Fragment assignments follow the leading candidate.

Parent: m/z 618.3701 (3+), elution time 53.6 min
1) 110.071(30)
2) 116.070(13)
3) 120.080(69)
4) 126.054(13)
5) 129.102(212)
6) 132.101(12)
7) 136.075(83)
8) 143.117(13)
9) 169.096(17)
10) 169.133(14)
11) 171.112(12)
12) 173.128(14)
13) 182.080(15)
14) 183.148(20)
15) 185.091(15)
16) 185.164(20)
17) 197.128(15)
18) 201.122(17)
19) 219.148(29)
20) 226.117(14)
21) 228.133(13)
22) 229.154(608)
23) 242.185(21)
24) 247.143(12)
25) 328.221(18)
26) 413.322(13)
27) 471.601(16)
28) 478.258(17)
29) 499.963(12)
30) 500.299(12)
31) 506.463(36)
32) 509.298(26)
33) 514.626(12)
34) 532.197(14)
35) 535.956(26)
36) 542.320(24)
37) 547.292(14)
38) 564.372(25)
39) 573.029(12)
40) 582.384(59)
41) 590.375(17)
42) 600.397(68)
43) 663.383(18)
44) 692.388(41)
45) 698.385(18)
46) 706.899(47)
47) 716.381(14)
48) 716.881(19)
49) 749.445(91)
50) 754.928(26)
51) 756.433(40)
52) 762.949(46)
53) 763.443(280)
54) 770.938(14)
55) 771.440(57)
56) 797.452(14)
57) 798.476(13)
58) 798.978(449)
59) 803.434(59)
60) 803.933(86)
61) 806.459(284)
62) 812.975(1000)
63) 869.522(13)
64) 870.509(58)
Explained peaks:
mz,ion
132.101,y1 +I
229.154,y2 +P
328.221,y3 +V
798.476,y7
869.522,y8 +A
770.938,y14++
806.459,y15++ +A
870.509,y16++ +K
242.185,b2 +LK
663.383,b12++
706.899,b13++ +S
763.443,b14++ +I
812.975,b15++ +V
797.452,y15-H2O++
698.385,b13-NH3++
754.928,b14-NH3++
143.117,int(AV-CO)
169.133,int(VP-CO)
171.112,int(AV)
173.128,int(SI-CO)
197.128,int(VP)
201.122,int(SI)
Candidate: LKAVRVSTEANRSIVPI [99%]
Elemental formula: C81H145N25O24 | Monoisotopic mass: 1852.0894 Da | Precursor mass error: -0.5 ppm | Share of listed intensity explained: 57% | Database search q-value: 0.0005

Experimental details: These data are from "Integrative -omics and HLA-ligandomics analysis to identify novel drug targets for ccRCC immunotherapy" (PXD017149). Source species: Homo sapiens. Sample details: material: tumor tissue; clinical group: clear cell renal cell carcinoma; extract: HLA class II peptides (Tü39 and L243 immunoprecipitation). Enzyme: none (no digestion step). Acquired on LTQ Orbitrap with HCD.